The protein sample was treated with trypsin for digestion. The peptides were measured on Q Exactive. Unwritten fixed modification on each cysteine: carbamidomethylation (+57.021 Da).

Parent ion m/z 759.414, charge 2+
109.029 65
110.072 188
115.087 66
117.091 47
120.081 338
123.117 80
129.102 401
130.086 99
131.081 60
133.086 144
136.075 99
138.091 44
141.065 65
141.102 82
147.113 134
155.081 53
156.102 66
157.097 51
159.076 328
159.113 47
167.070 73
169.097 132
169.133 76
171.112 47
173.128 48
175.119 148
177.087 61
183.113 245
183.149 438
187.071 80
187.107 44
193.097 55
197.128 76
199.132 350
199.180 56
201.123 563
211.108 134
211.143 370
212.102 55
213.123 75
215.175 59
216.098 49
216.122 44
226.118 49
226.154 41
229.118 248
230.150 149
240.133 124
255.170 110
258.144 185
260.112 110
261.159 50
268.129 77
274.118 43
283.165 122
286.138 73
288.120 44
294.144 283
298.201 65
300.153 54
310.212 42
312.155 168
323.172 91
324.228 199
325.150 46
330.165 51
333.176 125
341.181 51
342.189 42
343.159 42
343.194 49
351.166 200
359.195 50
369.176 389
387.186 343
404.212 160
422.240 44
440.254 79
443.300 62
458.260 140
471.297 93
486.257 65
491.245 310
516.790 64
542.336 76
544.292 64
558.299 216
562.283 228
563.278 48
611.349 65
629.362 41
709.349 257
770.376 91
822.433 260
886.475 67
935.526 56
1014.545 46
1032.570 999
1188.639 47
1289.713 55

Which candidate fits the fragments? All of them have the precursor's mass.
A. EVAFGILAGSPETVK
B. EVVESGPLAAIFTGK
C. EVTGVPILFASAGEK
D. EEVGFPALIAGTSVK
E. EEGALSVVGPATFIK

C; EVTGVPILFASAGEK.

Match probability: 99%
Fragment annotation:
| m/z | ion |
|---|---|
| 120.081 | Imm-F |
| 129.102 | y1-H2O |
| 130.086 | y1-NH3 |
| 131.081 | internal TG-CO |
| 141.065 | internal TG-H2O |
| 147.113 | y1 |
| 157.097 | internal GV |
| 159.076 | internal TG |
| 169.133 | internal VP-CO |
| 183.149 | internal PI-CO |
| 187.071 | internal GE |
| 197.128 | internal VP |
| 201.123 | a2 |
| 211.108 | b2-H2O |
| 211.143 | internal PI |
| 216.098 | internal SAG |
| 229.118 | b2 |
| 258.144 | y2-H2O |
| 261.159 | internal LF |
| 310.212 | internal VPI |
| 312.155 | b3-H2O |
| 324.228 | internal PIL |
| 330.165 | b3 |
| 333.176 | y3 |
| 369.176 | b4-H2O |
| 387.186 | b4 |
| 404.212 | y4 |
| 458.260 | a5 |
| 471.297 | internal PILF |
| 486.257 | b5 |
| 491.245 | y5 |
| 516.790 | y10^2 |
| 542.336 | internal PILFA |
| 562.283 | y6 |
| 629.362 | internal PILFAS |
| 709.349 | y7 |
| 822.433 | y8 |
| 935.526 | y9 |
| 1032.570 | y10 |
| 1289.713 | y13 |